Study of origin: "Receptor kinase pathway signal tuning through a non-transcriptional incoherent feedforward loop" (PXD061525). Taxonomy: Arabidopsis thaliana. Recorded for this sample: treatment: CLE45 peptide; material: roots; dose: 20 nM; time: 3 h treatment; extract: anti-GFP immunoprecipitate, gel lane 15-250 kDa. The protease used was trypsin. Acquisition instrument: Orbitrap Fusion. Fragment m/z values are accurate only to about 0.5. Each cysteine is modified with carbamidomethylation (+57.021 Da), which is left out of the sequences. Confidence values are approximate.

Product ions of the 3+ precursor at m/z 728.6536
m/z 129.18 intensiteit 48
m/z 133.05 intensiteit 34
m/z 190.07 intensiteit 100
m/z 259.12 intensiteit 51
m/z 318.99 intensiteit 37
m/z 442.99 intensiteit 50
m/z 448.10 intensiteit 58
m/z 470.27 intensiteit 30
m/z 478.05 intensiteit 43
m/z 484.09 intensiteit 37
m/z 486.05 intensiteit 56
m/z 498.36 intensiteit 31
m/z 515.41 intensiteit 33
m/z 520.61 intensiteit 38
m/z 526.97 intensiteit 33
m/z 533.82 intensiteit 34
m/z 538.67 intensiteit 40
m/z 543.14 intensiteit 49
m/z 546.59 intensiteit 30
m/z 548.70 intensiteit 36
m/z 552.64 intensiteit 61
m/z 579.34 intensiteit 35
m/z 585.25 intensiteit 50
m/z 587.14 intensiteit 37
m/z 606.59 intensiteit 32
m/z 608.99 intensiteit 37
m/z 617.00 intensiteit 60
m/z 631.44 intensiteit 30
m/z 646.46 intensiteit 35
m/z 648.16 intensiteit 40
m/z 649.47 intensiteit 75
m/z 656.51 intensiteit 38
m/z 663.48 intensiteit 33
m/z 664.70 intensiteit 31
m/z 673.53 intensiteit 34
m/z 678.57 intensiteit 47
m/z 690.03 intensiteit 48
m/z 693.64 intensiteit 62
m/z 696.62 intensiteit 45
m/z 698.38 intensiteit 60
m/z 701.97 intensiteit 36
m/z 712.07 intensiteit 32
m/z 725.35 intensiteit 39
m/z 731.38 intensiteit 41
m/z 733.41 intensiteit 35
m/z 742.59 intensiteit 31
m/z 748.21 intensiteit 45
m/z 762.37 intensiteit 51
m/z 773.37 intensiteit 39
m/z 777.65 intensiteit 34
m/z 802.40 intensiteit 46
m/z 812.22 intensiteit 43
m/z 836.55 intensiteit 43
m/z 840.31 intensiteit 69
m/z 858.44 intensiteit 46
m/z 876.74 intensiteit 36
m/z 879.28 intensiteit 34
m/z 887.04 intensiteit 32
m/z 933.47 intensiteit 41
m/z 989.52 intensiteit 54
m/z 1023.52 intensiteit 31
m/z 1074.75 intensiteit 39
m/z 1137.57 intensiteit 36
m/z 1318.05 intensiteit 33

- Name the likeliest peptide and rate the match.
  [Acetyl]-M[Oxidation]EEITDGVNNM[Oxidation]NLATDSQK (0.99)

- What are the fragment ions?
  b1 190.07, y6 649.47, b3 448.10, y7 762.37, y15++ 812.22, b8 or y17++ 933.47, b2 318.99, y10 1137.57, b12++ 712.07, y9 1023.52, y13+++ 470.27

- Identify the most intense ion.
  That peak, m/z 190.07, is b1: the first residue (M), charge 1+.